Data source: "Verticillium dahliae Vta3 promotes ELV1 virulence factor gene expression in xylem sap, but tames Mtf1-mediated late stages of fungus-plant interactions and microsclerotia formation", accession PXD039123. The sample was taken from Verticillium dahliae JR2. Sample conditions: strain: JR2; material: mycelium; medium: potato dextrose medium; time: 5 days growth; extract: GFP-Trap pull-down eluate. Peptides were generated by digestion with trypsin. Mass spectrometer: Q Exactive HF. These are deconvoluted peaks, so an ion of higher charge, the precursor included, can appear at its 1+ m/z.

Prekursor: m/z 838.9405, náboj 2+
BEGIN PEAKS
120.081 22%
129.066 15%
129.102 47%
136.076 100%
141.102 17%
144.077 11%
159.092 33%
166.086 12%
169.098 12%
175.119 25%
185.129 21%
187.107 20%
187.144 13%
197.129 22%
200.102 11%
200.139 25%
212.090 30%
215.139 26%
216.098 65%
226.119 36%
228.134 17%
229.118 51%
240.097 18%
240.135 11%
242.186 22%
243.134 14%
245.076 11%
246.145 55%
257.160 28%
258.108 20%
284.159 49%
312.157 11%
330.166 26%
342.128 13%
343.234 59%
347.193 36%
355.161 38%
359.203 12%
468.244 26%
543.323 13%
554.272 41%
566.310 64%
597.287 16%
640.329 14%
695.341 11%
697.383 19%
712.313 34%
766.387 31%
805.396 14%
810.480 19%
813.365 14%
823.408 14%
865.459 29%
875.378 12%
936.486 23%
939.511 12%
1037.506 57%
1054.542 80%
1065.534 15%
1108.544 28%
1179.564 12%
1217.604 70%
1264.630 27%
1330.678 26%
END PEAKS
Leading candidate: KLTPQEIEDYLTNL
Estimated probability: 99%
Competing matches: nothing close
Calculated monoisotopic mass: 1675.8669 Da; Precursor error: -0.3 ppm; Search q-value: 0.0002; Protein's organism: Verticillium dahliae; Precursor neutral mass: 1675.866 Da; Residues the ladder does not order: K1-L2, P4-E6, N13-L14
Peak identities: 136.076 imm. Y, 228.134 y2-H2O, 229.118 y2-NH3, 242.186 b2, 246.145 y2, 330.166 y3-NH3, 343.234 b3, 347.193 y3, 355.161 internal PQE, 468.244 internal PQEI, 597.287 internal PQEIE, 697.383 b6, 712.313 internal PQEIED, 810.480 b7, 939.511 b8, 1037.506 b9-NH3, 1054.542 b9, 1217.604 b10, 1330.678 b11